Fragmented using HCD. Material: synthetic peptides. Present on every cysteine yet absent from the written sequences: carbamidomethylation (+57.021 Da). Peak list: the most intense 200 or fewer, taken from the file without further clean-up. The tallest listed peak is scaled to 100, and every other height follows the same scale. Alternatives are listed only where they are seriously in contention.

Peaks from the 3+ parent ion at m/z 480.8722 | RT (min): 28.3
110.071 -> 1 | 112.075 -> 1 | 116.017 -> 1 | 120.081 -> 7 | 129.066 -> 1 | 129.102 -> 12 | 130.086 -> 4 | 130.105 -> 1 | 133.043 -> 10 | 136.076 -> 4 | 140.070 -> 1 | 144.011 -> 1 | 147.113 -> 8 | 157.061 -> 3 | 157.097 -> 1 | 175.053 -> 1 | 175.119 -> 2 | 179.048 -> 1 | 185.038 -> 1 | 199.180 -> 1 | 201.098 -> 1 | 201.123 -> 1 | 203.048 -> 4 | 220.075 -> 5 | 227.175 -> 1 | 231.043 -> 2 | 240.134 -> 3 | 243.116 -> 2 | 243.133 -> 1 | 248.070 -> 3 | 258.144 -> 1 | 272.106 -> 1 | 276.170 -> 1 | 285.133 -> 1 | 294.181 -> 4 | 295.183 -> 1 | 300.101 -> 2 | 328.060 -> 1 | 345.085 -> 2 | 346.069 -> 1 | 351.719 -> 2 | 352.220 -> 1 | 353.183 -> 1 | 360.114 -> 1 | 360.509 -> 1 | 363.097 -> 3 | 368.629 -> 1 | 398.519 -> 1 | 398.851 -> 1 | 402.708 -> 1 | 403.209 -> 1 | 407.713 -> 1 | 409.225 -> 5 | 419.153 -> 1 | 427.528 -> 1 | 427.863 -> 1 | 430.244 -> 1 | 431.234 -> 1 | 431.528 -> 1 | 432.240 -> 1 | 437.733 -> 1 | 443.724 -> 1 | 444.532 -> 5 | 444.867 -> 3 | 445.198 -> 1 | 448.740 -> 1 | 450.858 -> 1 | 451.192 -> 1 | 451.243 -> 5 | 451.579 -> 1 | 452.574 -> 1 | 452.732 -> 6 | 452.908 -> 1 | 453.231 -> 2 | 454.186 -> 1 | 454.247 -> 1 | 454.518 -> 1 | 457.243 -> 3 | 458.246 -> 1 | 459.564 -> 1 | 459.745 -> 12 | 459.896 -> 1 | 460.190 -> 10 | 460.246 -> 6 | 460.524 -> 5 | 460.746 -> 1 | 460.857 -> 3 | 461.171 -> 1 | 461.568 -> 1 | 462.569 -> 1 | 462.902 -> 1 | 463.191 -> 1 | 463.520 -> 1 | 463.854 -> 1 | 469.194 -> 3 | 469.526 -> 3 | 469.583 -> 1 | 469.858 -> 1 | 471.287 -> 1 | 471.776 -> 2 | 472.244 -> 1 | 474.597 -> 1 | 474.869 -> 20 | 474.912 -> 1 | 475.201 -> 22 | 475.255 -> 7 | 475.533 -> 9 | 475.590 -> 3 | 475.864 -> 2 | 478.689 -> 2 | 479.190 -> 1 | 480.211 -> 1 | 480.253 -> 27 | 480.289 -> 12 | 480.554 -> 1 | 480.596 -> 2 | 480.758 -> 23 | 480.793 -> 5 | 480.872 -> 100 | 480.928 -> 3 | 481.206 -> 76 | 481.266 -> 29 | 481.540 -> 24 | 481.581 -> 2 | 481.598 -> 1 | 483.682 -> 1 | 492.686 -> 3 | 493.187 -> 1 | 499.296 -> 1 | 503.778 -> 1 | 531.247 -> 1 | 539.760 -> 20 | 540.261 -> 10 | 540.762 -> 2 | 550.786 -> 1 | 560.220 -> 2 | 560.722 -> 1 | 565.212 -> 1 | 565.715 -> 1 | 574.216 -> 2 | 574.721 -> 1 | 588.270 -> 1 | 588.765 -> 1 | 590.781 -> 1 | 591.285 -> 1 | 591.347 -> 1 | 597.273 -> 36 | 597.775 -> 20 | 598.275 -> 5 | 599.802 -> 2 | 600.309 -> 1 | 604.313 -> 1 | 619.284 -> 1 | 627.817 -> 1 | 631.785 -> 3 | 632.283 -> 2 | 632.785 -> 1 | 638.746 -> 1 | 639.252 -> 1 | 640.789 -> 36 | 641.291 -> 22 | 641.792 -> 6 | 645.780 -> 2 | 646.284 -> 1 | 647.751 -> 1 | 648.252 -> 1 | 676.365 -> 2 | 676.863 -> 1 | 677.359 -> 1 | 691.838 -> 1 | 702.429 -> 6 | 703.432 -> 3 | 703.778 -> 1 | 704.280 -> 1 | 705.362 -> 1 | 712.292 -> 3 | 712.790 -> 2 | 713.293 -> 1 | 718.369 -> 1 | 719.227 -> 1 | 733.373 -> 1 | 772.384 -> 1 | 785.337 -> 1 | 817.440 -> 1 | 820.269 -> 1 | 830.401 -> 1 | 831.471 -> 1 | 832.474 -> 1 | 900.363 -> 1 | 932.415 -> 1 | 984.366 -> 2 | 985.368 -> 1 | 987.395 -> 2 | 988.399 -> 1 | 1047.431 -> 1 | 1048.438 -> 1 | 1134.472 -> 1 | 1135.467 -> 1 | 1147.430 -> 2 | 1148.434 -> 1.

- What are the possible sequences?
  #1 CSDCGRTFYFK, 99%

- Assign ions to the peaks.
  m/z 120.081: imm. F
m/z 129.102: y1-H2O
m/z 130.086: y1-NH3
m/z 130.105: y1-H2O iso1
m/z 133.043: a1
m/z 136.076: imm. Y
m/z 147.113: y1
m/z 220.075: a2
m/z 248.070: b2
m/z 276.170: y2-H2O
m/z 294.181: y2
m/z 295.183: y2 iso1
m/z 345.085: b3-H2O
m/z 353.183: y5^2
m/z 360.114: b6-NH3^2
m/z 363.097: b3
m/z 368.629: b6^2
m/z 398.519: y9^3
m/z 398.851: y9^3 iso1
m/z 419.153: b7^2
m/z 427.528: y10^3
m/z 431.234: y6^2
m/z 457.243: y3
m/z 458.246: y3 iso1
m/z 459.745: y7^2
m/z 460.246: y7^2 iso1
m/z 460.746: y7^2 iso2
m/z 474.869: parent-H2O^3
m/z 475.201: parent-NH3^3
m/z 475.533: parent-NH3^3 iso1
m/z 475.864: parent-NH3^3 iso2
m/z 480.872: parent^3
m/z 481.206: parent^3 iso1
m/z 481.540: parent^3 iso2
m/z 483.682: b8-H2O^2
m/z 492.686: b8^2
m/z 493.187: b8^2 iso1
m/z 531.247: y8-NH3^2
m/z 539.760: y8^2
m/z 540.261: y8^2 iso1
m/z 540.762: y8^2 iso2
m/z 565.212: b9-H2O^2
m/z 565.715: b9-H2O^2 iso1
m/z 574.216: b9^2
m/z 574.721: b9^2 iso1
m/z 588.270: y9-H2O^2
m/z 597.273: y9^2
m/z 597.775: y9^2 iso1
m/z 598.275: y9^2 iso2
m/z 604.313: y4
m/z 631.785: y10-H2O^2
m/z 632.283: y10-H2O^2 iso1
m/z 632.785: y10-H2O^2 iso2
m/z 638.746: b10-H2O^2
m/z 639.252: b10-H2O^2 iso1
m/z 640.789: y10^2
m/z 641.291: y10^2 iso1
m/z 641.792: y10^2 iso2
m/z 647.751: b10^2
m/z 648.252: b10^2 iso1
m/z 705.362: y5
m/z 719.227: b6-NH3
m/z 820.269: b7-NH3
m/z 984.366: b8
m/z 985.368: b8 iso1
m/z 1147.430: b9
m/z 1148.434: b9 iso1